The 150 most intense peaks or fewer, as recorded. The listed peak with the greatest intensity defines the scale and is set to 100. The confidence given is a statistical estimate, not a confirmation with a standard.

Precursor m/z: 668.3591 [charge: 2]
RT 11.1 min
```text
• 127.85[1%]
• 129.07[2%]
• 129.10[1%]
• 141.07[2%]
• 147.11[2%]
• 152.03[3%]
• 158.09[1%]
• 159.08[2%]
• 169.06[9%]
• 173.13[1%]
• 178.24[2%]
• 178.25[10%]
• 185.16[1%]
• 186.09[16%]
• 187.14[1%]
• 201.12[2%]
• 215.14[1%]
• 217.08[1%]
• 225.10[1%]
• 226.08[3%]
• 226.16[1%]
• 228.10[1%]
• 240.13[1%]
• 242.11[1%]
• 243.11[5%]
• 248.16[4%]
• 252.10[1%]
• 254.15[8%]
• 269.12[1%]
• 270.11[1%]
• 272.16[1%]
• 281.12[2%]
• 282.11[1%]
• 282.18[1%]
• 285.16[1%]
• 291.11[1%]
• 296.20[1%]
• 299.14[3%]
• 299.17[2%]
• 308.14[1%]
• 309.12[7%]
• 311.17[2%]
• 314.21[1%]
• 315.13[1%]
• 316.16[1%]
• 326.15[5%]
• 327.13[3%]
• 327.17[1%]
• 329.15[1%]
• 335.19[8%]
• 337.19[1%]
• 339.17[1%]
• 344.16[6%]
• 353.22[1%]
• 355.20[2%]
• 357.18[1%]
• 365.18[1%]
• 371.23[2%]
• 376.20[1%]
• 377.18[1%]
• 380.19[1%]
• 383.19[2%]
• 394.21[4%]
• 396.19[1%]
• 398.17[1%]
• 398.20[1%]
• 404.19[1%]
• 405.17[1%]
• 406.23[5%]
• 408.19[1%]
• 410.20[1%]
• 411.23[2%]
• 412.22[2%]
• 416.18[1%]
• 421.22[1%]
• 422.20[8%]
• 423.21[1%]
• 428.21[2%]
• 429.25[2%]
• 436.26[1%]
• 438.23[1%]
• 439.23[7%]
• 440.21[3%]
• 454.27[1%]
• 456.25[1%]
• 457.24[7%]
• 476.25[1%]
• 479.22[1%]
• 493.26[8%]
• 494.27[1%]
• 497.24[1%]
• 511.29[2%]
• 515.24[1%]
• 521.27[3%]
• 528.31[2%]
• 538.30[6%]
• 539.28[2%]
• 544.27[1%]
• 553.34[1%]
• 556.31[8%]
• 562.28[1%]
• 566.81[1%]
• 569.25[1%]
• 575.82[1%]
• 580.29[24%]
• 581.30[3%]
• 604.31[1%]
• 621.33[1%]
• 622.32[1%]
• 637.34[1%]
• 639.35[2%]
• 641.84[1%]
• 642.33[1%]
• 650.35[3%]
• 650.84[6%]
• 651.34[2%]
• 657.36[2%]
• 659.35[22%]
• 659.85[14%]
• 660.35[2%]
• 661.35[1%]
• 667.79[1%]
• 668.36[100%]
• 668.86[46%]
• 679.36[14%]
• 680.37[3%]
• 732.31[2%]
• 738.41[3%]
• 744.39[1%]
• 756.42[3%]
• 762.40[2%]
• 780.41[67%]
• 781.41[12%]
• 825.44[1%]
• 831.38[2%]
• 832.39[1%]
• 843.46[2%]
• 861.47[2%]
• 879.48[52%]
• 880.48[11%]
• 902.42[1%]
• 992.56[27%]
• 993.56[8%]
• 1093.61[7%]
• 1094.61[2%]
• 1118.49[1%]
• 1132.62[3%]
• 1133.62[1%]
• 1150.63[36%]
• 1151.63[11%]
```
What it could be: {"GQGTLVTVSSASTK": "very strong, 99%"}
Modified residues: none
Chemical formula: C55H98N16O22
Error: -0.4 ppm
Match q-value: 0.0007
Organism: Homo sapiens
Peptide ends: one end was not made by the enzyme
Ion assignments:
m/z 129.10: y_1-H2O+
m/z 141.07: int(GT-H2O)
m/z 147.11: y_1+
m/z 158.09: a_2+
m/z 159.08: int(GT)
m/z 169.06: b_2-NH3+
m/z 173.13: int(VT-CO)
m/z 186.09: b_2+
m/z 187.14: int(TL-CO)
m/z 201.12: int(VT)
m/z 215.14: int(TL)
m/z 225.10: b_3-H2O+
m/z 226.08: b_3-NH3+
m/z 243.11: b_3+
m/z 248.16: y_2+
m/z 254.15: int(GTL-H2O)
m/z 272.16: int(GTL)
m/z 296.20: int(TLV-H2O)
m/z 314.21: int(TLV)
m/z 316.16: a_4+
m/z 326.15: b_4-H2O+
m/z 327.13: b_4-NH3+
m/z 335.19: y_3+
m/z 344.16: b_4+
m/z 371.23: int(GTLV)
m/z 406.23: y_4+
m/z 429.25: a_5+
m/z 439.23: b_5-H2O+
m/z 440.21: b_5-NH3+
m/z 457.24: b_5+
m/z 493.26: y_5+
m/z 494.27: y_5+ iso1
m/z 528.31: a_6+
m/z 538.30: b_6-H2O+
m/z 539.28: b_6-NH3+
m/z 556.31: b_6+
m/z 562.28: y_6-H2O+
m/z 566.81: y_12-H2O++
m/z 575.82: y_12++
m/z 580.29: y_6+
m/z 581.30: y_6+ iso1
m/z 639.35: b_7-H2O+
m/z 657.36: b_7+
m/z 659.35: p-H2O++
m/z 659.85: p-H2O++ iso1
m/z 660.35: p-H2O++ iso2
m/z 668.36: p++
m/z 668.86: p++ iso1
m/z 679.36: y_7+
m/z 680.37: y_7+ iso1
m/z 738.41: b_8-H2O+
m/z 756.42: b_8+
m/z 762.40: y_8-H2O+
m/z 780.41: y_8+
m/z 781.41: y_8+ iso1
m/z 825.44: b_9-H2O+
m/z 843.46: b_9+
m/z 861.47: y_9-H2O+
m/z 879.48: y_9+
m/z 880.48: y_9+ iso1
m/z 992.56: y_10+
m/z 993.56: y_10+ iso1
m/z 1093.61: y_11+
m/z 1094.61: y_11+ iso1
m/z 1132.62: y_12-H2O+
m/z 1133.62: y_12-H2O+ iso1
m/z 1150.63: y_12+
m/z 1151.63: y_12+ iso1

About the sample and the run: The material is from Homo sapiens. Proteins were cut into peptides with trypsin. Fragment spectra were generated by HCD and measured on Orbitrap Fusion Lumos.